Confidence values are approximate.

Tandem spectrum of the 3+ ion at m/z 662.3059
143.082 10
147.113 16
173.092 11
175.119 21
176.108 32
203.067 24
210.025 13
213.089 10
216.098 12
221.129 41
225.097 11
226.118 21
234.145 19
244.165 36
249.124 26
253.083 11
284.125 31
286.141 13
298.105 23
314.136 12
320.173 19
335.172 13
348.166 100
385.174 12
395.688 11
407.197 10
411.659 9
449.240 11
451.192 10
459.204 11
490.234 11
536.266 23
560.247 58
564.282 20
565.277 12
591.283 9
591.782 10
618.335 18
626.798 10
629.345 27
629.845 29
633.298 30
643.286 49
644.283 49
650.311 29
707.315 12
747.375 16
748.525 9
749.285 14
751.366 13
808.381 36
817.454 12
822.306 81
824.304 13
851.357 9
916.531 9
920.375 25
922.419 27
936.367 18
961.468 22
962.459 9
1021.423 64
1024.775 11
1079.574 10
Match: FTFSHSPSATNGTNSTNSK, 0.99
PTMs: none
Chemical formula: C83H125N25O32
Share of listed intensity explained: 19%
From protein: Serine/threonine-protein phosphatase 4 regulatory subunit 3B (Ppp4r3b, Q922R5)
Taxon: Mus musculus
Order taken from the database: F1-T2, F3-S6, P7-T10, T16-N17
Assigned peaks: 147.113 = y1, 221.129 = a2, 234.145 = y2, 249.124 = b2, 395.688 = y8-H2O++, 449.240 = y4, 536.266 = y5, 650.311 = y6, 707.315 = b6, 751.366 = y7, 808.381 = y8, 922.419 = y9

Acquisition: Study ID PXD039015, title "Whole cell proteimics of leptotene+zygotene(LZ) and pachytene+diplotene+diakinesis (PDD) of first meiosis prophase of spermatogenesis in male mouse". The specimen is from Mus musculus. Digested with trypsin. Instrument: Q Exactive Plus (fragmentation by HCD).